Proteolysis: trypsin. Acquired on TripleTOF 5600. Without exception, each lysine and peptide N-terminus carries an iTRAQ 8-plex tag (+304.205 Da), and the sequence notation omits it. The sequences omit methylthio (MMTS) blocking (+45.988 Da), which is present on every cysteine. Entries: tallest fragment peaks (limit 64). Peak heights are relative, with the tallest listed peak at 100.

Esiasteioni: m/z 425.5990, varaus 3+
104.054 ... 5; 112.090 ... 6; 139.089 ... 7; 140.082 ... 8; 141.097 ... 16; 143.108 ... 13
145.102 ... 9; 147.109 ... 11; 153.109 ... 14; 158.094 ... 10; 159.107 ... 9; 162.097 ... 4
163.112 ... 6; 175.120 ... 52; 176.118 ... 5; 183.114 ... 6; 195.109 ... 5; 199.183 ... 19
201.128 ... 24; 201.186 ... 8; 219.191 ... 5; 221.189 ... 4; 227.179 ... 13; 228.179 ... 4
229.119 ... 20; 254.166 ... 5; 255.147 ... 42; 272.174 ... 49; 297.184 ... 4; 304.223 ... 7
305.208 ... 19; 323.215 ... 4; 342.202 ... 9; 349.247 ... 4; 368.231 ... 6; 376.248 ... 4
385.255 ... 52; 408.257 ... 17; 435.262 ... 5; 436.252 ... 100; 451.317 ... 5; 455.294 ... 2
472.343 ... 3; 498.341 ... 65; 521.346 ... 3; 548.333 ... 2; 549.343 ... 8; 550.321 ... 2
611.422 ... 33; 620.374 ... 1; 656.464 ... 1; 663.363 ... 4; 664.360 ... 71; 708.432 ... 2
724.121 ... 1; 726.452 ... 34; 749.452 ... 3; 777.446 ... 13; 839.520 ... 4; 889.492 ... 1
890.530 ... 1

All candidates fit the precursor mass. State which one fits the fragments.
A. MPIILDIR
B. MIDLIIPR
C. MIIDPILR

B fits best. Matching the b and y ions to the spectrum gives 3 for A, 12 for B and 7 for C.

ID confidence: very strong
Fragment matches:
104.054  M immonium
158.094  y1-17
175.120  y1
229.119  ID internal
255.147  y2-17
272.174  y2
342.202  IDL internal
368.231  y3-17
385.255  y3
408.257  a1
436.252  b1
498.341  y4
521.346  a2
549.343  b2
611.422  y5
664.360  b3
708.432  y6-18
726.452  y6
749.452  a4
777.446  b4
839.520  y7
890.530  b5